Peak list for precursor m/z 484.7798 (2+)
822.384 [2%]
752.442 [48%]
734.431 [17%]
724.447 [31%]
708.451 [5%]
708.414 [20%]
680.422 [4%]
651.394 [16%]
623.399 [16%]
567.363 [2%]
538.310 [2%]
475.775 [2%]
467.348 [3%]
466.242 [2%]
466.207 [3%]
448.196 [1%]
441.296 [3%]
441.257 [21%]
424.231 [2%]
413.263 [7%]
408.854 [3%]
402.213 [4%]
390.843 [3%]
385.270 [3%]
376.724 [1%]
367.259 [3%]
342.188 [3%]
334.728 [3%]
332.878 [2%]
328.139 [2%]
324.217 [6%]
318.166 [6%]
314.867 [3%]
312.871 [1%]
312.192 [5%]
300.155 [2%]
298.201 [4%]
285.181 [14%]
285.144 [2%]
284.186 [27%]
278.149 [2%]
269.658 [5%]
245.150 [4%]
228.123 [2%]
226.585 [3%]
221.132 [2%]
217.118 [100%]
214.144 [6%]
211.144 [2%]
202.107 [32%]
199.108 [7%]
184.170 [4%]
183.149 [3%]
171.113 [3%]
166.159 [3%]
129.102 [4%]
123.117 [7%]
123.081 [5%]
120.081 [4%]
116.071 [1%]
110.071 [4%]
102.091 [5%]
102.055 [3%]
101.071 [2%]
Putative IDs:
  RNAVPITPT - firm, 98%
PTMs: none | Monoisotopic mass: 967.5451 Da | Precursor error: -0.0 ppm | Matched intensity: 59% | Protein match: Alpha-S2-casein (CSN1S2, P02663) | Position in protein: 129-137 | Cleavage: one end was not made by the enzyme
Ions assigned: 102.06 -> y_1-H2O, 171.11 -> int AV, 183.15 -> int PI-CO, 199.11 -> y_2-H2O, 211.14 -> int PI, 217.12 -> y_2, 221.13 -> b_4^2+, 269.66 -> b_5^2+, 300.16 -> y_3-H2O, 312.19 -> int PIT, 318.17 -> y_3, 342.19 -> b_3, 376.72 -> b_7^2+, 413.26 -> a_4, 424.23 -> b_4-NH3, 441.26 -> b_4, 475.78 -> p-H2O^2+, 538.31 -> b_5, 623.40 -> a_6, 651.39 -> b_6, 724.45 -> a_7, 734.43 -> b_7-H2O, 752.44 -> b_7

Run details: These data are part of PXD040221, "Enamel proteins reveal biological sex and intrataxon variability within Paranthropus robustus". Sample details: run type: blank; method: EASY-nLC 1200, 77 min gradient, Orbitrap Exploris 480, DDA positive mode. Digestion enzyme: trypsin. Precursor fragmentation: HCD.